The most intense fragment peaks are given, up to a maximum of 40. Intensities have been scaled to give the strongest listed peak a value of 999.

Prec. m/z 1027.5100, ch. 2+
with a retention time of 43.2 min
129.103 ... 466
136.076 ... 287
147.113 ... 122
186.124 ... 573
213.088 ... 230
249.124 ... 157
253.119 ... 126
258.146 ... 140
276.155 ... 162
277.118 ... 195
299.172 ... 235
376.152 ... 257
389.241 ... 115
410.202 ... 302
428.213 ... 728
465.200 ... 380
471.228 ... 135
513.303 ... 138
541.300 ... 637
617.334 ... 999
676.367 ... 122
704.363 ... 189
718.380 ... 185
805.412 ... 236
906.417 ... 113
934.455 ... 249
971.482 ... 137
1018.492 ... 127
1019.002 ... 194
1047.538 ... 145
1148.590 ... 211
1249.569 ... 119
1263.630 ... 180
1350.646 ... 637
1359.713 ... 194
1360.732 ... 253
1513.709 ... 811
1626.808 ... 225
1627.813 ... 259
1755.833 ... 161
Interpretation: [Acetyl]-AGKEIYSDTLESTPMLEK
Confidence in the match: 0.99
Calculated mass: 2052.9925 Da; Mass error: +6.3 ppm; From protein: Inositol polyphosphate-5-phosphatase A (INPP5A, Q14642); Protein positions: 131-148; Observed mass: 2053.005 Da; Stretches of unproven order: A1-K3, P14-M15
Annotation: 129.103 is y1-H2O | 136.076 is imm. Y | 147.113 is y1 | 186.124 is internal GK | 258.146 is y2-H2O | 276.155 is y2 | 299.172 is b3 | 389.241 is y3 | 410.202 is b4-H2O | 428.213 is b4 | 471.228 is internal PMLE | 513.303 is a5 | 541.300 is b5 | 617.334 is y5 | 676.367 is a6 | 704.363 is b6 | 718.380 is y6 | 805.412 is y7 | 906.417 is b8 | 934.455 is y8 | 1018.492 is p-H2O++ | 1019.002 is p-NH3++ | 1047.538 is y9 | 1148.590 is y10 | 1263.630 is y11 | 1350.646 is y12 | 1513.709 is y13 | 1626.808 is y14 | 1627.813 is y14 isotope | 1755.833 is y15

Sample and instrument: Sample organism: Homo sapiens. Precursor fragmentation: HCD.